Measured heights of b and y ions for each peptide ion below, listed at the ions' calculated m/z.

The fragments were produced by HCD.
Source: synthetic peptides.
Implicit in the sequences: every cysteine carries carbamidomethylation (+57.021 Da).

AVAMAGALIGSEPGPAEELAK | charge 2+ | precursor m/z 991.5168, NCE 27
m/z 147.113 | rel_int 5 | annotation y1
m/z 171.113 | rel_int 7 | annotation b2
m/z 218.150 | rel_int 8 | annotation y2
m/z 242.150 | rel_int 13 | annotation b3
m/z 373.190 | rel_int 5 | annotation b4
m/z 444.228 | rel_int 8 | annotation b5
m/z 501.249 | rel_int 7 | annotation b6
m/z 572.286 | rel_int 30 | annotation b7
m/z 685.370 | rel_int 48 | annotation b8
m/z 757.409 | rel_int 6 | annotation y7
m/z 798.454 | rel_int 15 | annotation b9
m/z 855.476 | rel_int 9 | annotation b10
m/z 911.483 | rel_int 94 | annotation y9
m/z 1040.526 | rel_int 13 | annotation y10
m/z 1127.558 | rel_int 22 | annotation y11
m/z 1184.579 | rel_int 100 | annotation y12
m/z 1297.663 | rel_int 54 | annotation y13
m/z 1410.747 | rel_int 23 | annotation y14
m/z 1481.785 | rel_int 11 | annotation y15
m/z 1538.806 | rel_int 15 | annotation y16
m/z 1609.843 | rel_int 7 | annotation y17

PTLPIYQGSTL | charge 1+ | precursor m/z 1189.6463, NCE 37
m/z 199.108 | rel_int 100 | annotation b2
m/z 233.150 | rel_int 16 | annotation y2
m/z 312.192 | rel_int 92 | annotation b3
m/z 409.245 | rel_int 91 | annotation b4
m/z 505.262 | rel_int 21 | annotation y5
m/z 522.329 | rel_int 26 | annotation b5
m/z 668.325 | rel_int 11 | annotation y6
m/z 878.462 | rel_int 9 | annotation y8

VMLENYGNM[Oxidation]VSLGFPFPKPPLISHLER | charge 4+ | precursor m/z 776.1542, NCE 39
m/z 175.119 | rel_int 65 | annotation y1
m/z 231.116 | rel_int 50 | annotation b2
m/z 277.656 | rel_int 5 | annotation y4^2
m/z 304.162 | rel_int 8 | annotation y2
m/z 344.200 | rel_int 10 | annotation b3
m/z 417.246 | rel_int 13 | annotation y3
m/z 482.782 | rel_int 34 | annotation y8^2
m/z 531.309 | rel_int 86 | annotation y9^2
m/z 554.305 | rel_int 19 | annotation y4
m/z 641.337 | rel_int 27 | annotation y5
m/z 754.421 | rel_int 18 | annotation y6
m/z 867.505 | rel_int 12 | annotation y7
m/z 964.557 | rel_int 30 | annotation y8
m/z 1061.610 | rel_int 100 | annotation y9
m/z 1189.705 | rel_int 10 | annotation y10
m/z 1286.758 | rel_int 35 | annotation y11
m/z 1433.826 | rel_int 6 | annotation y12
m/z 1530.879 | rel_int 12 | annotation y13

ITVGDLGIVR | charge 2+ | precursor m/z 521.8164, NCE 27
m/z 175.119 | rel_int 3 | annotation y1
m/z 215.139 | rel_int 51 | annotation b2
m/z 274.187 | rel_int 3 | annotation y2
m/z 314.207 | rel_int 1 | annotation b3
m/z 371.229 | rel_int 2 | annotation b4
m/z 387.271 | rel_int 2 | annotation y3
m/z 414.751 | rel_int 13 | annotation y8^2
m/z 444.293 | rel_int 20 | annotation y4
m/z 465.274 | rel_int 8 | annotation y9^2
m/z 486.256 | rel_int 3 | annotation b5
m/z 557.377 | rel_int 19 | annotation y5
m/z 599.340 | rel_int 1 | annotation b6
m/z 656.361 | rel_int 1 | annotation b7
m/z 672.404 | rel_int 12 | annotation y6
m/z 729.425 | rel_int 81 | annotation y7
m/z 769.445 | rel_int 1 | annotation b8
m/z 828.494 | rel_int 100 | annotation y8
m/z 868.514 | rel_int 1 | annotation b9
m/z 929.541 | rel_int 31 | annotation y9

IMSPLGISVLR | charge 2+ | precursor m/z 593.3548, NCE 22
m/z 175.119 | rel_int 2 | annotation y1
m/z 245.132 | rel_int 45 | annotation b2
m/z 288.203 | rel_int 2 | annotation y2
m/z 332.164 | rel_int 35 | annotation b3
m/z 379.250 | rel_int 1 | annotation y7^2
m/z 387.271 | rel_int 2 | annotation y3
m/z 427.777 | rel_int 56 | annotation y8^2
m/z 429.217 | rel_int 1 | annotation b4
m/z 471.293 | rel_int 100 | annotation y9^2
m/z 474.303 | rel_int 14 | annotation y4
m/z 536.813 | rel_int 6 | annotation y10^2
m/z 542.301 | rel_int 4 | annotation b5
m/z 587.388 | rel_int 4 | annotation y5
m/z 599.322 | rel_int 3 | annotation b6
m/z 644.409 | rel_int 16 | annotation y6
m/z 712.406 | rel_int 7 | annotation b7
m/z 757.493 | rel_int 4 | annotation y7
m/z 854.546 | rel_int 59 | annotation y8
m/z 941.578 | rel_int 97 | annotation y9
m/z 1011.591 | rel_int 1 | annotation b10
m/z 1072.618 | rel_int 9 | annotation y10

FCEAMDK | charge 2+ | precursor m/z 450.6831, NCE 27
m/z 147.113 | rel_int 11 | annotation y1
m/z 262.140 | rel_int 22 | annotation y2
m/z 308.106 | rel_int 29 | annotation b2
m/z 377.149 | rel_int 17 | annotation y6^2
m/z 393.180 | rel_int 15 | annotation y3
m/z 437.149 | rel_int 6 | annotation b3
m/z 464.217 | rel_int 26 | annotation y4
m/z 508.186 | rel_int 5 | annotation b4
m/z 593.260 | rel_int 90 | annotation y5
m/z 753.291 | rel_int 100 | annotation y6

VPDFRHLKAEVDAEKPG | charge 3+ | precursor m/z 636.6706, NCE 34
m/z 173.092 | rel_int 100 | annotation y2
m/z 197.128 | rel_int 15 | annotation b2
m/z 301.187 | rel_int 8 | annotation y3
m/z 312.155 | rel_int 4 | annotation b3
m/z 497.285 | rel_int 8 | annotation b8^2
m/z 501.267 | rel_int 5 | annotation y5
m/z 597.325 | rel_int 13 | annotation b10^2
m/z 616.294 | rel_int 4 | annotation y6
m/z 646.859 | rel_int 7 | annotation b11^2
m/z 647.344 | rel_int 4 | annotation y12^2
m/z 704.373 | rel_int 9 | annotation b12^2
m/z 739.891 | rel_int 6 | annotation b13^2
m/z 804.412 | rel_int 8 | annotation b14^2
m/z 856.442 | rel_int 18 | annotation y15^2
m/z 865.468 | rel_int 5 | annotation b7
m/z 868.460 | rel_int 6 | annotation b15^2
m/z 904.968 | rel_int 5 | annotation y16^2
m/z 993.563 | rel_int 4 | annotation b8
m/z 1193.643 | rel_int 5 | annotation b10